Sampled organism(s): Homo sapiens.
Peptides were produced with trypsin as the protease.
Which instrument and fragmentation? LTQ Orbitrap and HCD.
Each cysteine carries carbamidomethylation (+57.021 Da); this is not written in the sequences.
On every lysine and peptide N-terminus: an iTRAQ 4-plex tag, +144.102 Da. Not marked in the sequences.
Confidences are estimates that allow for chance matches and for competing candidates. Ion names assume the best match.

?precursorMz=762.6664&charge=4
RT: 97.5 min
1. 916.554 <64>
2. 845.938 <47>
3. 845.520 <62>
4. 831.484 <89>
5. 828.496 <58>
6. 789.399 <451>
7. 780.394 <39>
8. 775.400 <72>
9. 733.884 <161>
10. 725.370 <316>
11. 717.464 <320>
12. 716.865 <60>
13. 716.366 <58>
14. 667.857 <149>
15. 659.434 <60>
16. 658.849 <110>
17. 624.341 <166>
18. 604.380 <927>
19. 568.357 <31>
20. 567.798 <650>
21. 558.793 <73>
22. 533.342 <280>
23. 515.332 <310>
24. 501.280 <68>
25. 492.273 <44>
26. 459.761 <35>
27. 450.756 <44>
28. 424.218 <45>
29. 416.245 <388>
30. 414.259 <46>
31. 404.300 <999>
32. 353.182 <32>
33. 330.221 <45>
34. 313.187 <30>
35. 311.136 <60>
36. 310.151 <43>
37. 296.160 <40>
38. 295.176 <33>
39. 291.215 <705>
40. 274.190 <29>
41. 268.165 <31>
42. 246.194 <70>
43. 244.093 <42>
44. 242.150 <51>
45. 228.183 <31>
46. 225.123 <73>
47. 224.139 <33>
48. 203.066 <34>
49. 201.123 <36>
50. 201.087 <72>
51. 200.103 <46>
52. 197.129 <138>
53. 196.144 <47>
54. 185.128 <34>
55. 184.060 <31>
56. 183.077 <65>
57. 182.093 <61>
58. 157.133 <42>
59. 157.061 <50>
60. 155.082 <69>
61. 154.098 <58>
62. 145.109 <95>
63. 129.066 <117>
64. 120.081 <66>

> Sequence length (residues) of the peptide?
24 residues long.

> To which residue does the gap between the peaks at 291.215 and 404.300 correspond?
Taking the difference yields 113.085, in agreement with leucine or isoleucine (L/I), residue mass 113.084.

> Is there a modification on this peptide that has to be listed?
No, there is none to report.

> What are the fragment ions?
* 291.215 = y1 +K
* 404.300 = y2 +L
* 533.342 = y3 +E
* 604.380 = y4 +A
* 717.464 = y5 +I
* 845.520 = y6 +Q
* 916.554 = y7 +A
* 659.434 = b3 +KLE
* 330.221 = b3(2+)
* 831.484 = b5 +GD
* 416.245 = b5(2+)
* 459.761 = b6(2+) +S
* 567.798 = b8(2+) +TD
* 624.341 = b9(2+) +L
* 667.857 = b10(2+) +S
* 725.370 = b11(2+) +D
* 789.399 = b12(2+) +Q
* 845.938 = b13(2+) +I
* 274.190 = y1-NH3
* 515.332 = y3-H2O
* 828.496 = y6-NH3
* 414.259 = y6-H2O(2+)
* 450.756 = b6-H2O(2+)
* 501.280 = b7-H2O(2+)
* 558.793 = b8-H2O(2+)
* 658.849 = b10-H2O(2+)
* 716.366 = b11-H2O(2+)
* 780.394 = b12-H2O(2+)
* 157.133 = internal-IA-CO
* 183.077 = internal-AE-H2O
* 185.128 = internal-IA
* 200.103 = internal-QA
* 201.087 = internal-AE
* 201.123 = internal-LS
* 203.066 = internal-DS
* 242.150 = internal-QI
* 244.093 = internal-DQ
* 313.187 = internal-QIA
* 145.109 = tag ion
* 716.865 = b11-H2O(2+) 13C

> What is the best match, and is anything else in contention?
KLEGDSTDLSDQIAELQAQIAELK
Match confidence: confident

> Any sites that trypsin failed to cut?
Yes, 1; the enzyme did not cut after K1.

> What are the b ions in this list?
b3, b5, b6, b8, b9, b10, b11, b12 and b13.

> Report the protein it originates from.
Myosin-9 (MYH9, P35579), residues 1052 to 1075.